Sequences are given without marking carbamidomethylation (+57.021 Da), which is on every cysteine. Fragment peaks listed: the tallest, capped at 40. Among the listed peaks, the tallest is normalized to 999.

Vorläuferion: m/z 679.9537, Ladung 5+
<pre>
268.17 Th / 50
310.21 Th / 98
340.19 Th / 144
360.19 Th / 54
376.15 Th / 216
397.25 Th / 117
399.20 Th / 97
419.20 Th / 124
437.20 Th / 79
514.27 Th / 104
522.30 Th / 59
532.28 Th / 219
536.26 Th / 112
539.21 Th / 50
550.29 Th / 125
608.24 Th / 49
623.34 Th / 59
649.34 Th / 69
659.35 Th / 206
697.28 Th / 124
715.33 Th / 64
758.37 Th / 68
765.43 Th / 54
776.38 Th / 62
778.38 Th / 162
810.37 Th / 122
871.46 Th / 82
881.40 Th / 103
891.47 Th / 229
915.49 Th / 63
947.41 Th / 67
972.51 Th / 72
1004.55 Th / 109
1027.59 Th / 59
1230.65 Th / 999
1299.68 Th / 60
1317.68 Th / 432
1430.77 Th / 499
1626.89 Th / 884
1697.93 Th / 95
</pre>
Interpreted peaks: 399.20 y3 +HDK, 536.26 y4 +H, 649.34 y5 +L, 778.38 y6 +E, 891.47 y7 +I, 1004.55 y8 +I, 1230.65 y10 +PE, 1317.68 y11 +S, 659.35 y11++, 1430.77 y12 +I, 765.43 y13++ +V, 1626.89 y14 +P, 1697.93 y15 +A, 437.20 b4, 550.29 b5 +L, 776.38 b7 +PE, 1299.68 y11-H2O, 419.20 b4-H2O, 532.28 b5-H2O, 758.37 b7-H2O, 871.46 b8-H2O, 522.30 a5, 268.17 internal APV, 310.21 internal PVI, 340.19 internal LPE, 376.15 internal PYD, 397.25 internal PVIS, 539.21 internal PYDY, 623.34 internal PVISPE, 697.28 internal PYDYSA, 715.33 internal PELPYD
Top candidate: ATYTLPELPYDYSALAPVISPEIIELHHDK - 99%
Elemental formula: C158H239N35O48 | Theoretical neutral mass: 3394.7337 Da | Precursor error: -0.5 ppm | Backbone bonds with an ion: 15 of 29 | From protein: Superoxide dismutase (sodF1, A0ABY3Z643) | Location: 2-31 | Taxon: Streptomyces rimosus | Observed mass: 3394.732 Da | Residues whose order the peaks leave open: A1-T4, P6-E7, L8-L15, P21-E22, H28-K30

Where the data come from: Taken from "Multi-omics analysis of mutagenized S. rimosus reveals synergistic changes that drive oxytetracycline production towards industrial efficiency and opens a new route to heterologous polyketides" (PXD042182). The sample was taken from Streptomyces rimosus subsp. rimosus. Conditions of this sample: material: cells. For digestion, trypsin was used. The data come from Q Exactive HF. Where isotope peaks gave a fragment's charge, it was converted to its singly charged m/z.